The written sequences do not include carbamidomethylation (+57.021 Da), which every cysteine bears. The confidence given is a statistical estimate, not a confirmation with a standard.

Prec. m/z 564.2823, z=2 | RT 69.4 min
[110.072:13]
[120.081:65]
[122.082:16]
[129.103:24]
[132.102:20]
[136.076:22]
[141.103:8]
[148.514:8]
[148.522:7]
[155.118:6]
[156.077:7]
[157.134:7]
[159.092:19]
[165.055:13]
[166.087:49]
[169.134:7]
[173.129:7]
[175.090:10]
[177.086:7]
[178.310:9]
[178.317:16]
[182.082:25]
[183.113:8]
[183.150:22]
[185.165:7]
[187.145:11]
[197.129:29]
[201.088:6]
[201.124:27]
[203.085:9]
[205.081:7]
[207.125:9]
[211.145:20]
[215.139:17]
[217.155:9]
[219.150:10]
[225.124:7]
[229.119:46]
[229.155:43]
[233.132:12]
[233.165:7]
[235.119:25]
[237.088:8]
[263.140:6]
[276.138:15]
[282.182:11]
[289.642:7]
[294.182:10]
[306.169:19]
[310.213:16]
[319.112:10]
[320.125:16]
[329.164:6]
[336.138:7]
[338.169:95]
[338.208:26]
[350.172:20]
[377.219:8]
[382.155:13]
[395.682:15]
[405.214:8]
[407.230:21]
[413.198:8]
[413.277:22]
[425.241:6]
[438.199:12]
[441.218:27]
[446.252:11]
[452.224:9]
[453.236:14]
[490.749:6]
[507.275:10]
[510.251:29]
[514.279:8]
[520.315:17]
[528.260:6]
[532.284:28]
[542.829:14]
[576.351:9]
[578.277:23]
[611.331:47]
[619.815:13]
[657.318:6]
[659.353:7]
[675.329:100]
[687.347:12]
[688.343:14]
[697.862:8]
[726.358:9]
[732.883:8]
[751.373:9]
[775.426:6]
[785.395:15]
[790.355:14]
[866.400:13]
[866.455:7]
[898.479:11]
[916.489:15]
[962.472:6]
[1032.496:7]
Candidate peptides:
#1 [-17.0265]-QLLDPHM[+15.9949]KF	confident
Mods: cyclisation to pyroglutamate on the N-terminus and oxidation on M7; Precursor error: +1.7 ppm; Intensity explained: 45%; Cleavages seen: 7 of 8; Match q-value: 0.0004; Protein: Klotho (KL, Q9UEF7); Protein positions: 378-386; Measured neutral mass: 1126.550 Da
Labelled peaks: immonium H 110.072; immonium F 120.081; y(1) 166.087; a(2) 197.129; b(2) 225.124; y(4)^2 289.642; y(2) 294.182; y(5)-64^2 306.169; a(3) 310.213; y(5)^2 338.169; b(3) 338.208; y(3)-64 377.219; internal PHM[+15.9949] 382.155; y(6)^2 395.682; internal HM[+15.9949]K 413.198; a(4) 425.241; y(3) 441.218; y(7)^2 452.224; b(4) 453.236; internal PHM[+15.9949]K 510.251; y(4)-64 514.279; b(5)-18 532.284; y(4) 578.277; y(5)-64 611.331; a(6) 659.353; y(5) 675.329; b(6) 687.347; y(6)-64 726.358; y(6) 790.355; b(8)-64 898.479; b(8) 962.472

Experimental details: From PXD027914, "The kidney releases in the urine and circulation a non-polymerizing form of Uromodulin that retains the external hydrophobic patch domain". The sample comes from Homo sapiens. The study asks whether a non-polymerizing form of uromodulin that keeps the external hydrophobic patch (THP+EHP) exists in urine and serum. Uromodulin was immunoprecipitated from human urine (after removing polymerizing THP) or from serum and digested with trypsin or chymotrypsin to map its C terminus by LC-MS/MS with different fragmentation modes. Experimental condition: method: Orbitrap Fusion Lumos, chymotrypsin digest, EThcD. Enzyme used for proteolysis: chymotrypsin. MS2 fragmentation method: HCD.